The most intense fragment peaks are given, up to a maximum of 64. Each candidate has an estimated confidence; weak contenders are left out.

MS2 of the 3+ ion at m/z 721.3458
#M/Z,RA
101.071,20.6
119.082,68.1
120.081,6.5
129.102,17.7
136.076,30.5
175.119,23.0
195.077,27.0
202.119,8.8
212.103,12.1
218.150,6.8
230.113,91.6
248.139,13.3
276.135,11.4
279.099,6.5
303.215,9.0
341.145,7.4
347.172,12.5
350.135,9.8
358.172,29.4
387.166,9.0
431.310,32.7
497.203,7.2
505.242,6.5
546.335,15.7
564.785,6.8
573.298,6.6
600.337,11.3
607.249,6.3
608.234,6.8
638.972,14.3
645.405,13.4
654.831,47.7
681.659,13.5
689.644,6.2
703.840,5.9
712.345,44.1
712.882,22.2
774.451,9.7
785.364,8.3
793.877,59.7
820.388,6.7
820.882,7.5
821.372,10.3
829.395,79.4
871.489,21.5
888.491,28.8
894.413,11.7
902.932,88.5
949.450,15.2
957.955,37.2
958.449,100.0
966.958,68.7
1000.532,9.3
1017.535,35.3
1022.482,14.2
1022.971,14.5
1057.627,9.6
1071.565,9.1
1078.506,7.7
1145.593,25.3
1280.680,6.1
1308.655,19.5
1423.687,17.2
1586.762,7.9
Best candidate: TQQFAYDYQENEVDKKR (0.99)
Molecular formula: C94H140N26O33; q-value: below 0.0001; Protein match: Outer membrane protein assembly complex, YaeT protein (Celly_1946, F0RD67); Organism: Cellulophaga lytica; Observed mass: 2161.016 Da
Peak assignments:
101.07 → Q immonium
120.08 → F immonium
136.08 → Y immonium
175.12 → y1
202.12 → a2
212.10 → b2-H2O
230.11 → b2
248.14 → int(QF-CO)
276.14 → int(QF)
279.10 → int(YD)
303.22 → y2
341.15 → b3-NH3
347.17 → int(QFA)
350.14 → int(AYD)
358.17 → b3
431.31 → y3
497.20 → int(FAYD)
505.24 → b4
546.34 → y4
564.79 → y9-NH3^2+
573.30 → y9^2+
645.41 → y5
654.83 → y10^2+
712.35 → y11^2+
774.45 → y6
785.36 → y12-NH3^2+
793.88 → y12^2+
820.39 → y13-H2O^2+
820.88 → y13-NH3^2+
829.40 → y13^2+
888.49 → y7
894.41 → y14-NH3^2+
902.93 → y14^2+
957.96 → y15-H2O^2+
958.45 → y15-NH3^2+
966.96 → y15^2+
1017.54 → y8
1022.48 → y16-NH3^2+
1145.59 → y9
1308.66 → y10
1423.69 → y11

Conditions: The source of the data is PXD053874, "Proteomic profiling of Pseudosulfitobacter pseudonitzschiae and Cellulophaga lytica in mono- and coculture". Species in the dataset: Cellulophaga lytica and Pseudosulfitobacter pseudonitzschiae. Sample conditions: material: cells from agar colonies; medium: RMAR agar (1.2% agar). The proteins had been digested by trypsin. Data were collected with HCD fragmentation on Orbitrap Exploris 480.